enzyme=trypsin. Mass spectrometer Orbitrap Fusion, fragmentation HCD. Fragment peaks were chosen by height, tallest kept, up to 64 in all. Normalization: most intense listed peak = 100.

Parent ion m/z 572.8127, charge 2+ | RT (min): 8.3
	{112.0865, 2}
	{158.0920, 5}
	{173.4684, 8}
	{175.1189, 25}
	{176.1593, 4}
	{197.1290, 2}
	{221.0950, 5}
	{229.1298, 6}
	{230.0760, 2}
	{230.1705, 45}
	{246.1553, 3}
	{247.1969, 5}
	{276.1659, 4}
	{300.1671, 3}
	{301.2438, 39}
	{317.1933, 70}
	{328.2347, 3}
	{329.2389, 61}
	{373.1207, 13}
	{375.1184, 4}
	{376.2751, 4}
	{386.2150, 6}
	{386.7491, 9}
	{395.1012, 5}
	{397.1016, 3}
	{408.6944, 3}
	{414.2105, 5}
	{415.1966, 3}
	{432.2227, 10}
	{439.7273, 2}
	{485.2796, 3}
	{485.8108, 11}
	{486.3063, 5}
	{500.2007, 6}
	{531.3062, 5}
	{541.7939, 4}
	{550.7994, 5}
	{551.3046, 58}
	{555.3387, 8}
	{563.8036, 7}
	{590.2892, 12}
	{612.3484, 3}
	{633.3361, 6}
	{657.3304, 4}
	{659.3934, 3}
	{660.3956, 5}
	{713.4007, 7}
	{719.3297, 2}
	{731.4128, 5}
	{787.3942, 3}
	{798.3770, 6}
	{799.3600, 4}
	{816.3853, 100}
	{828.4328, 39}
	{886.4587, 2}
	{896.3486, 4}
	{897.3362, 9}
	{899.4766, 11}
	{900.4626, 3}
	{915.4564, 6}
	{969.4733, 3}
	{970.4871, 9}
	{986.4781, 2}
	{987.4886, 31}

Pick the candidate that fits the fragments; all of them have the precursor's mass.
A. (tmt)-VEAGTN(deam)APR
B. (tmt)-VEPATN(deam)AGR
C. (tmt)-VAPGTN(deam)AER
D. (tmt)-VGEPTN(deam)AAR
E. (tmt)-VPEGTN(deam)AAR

(tmt)-VPEGTN(deam)AAR, listed as E.

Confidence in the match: 99%
Peak assignments:
112.0865 imm. R-NH3
158.0920 y1-NH3
175.1189 y1
229.1298 y2-NH3
230.1705 cleaved tag
246.1553 y2
300.1671 y3-NH3
301.2438 a1
317.1933 y3
329.2389 b1
408.6944 y8²⁺
414.2105 y4-H2O
415.1966 y4-NH3
432.2227 y4
500.2007 int. PEGTN(deam)
555.3387 b3
563.8036 precursor-H2O²⁺
590.2892 y6
612.3484 b4
713.4007 b5
719.3297 y7
798.3770 y8-H2O
799.3600 y8-NH3
816.3853 y8
828.4328 b6
899.4766 b7
970.4871 b8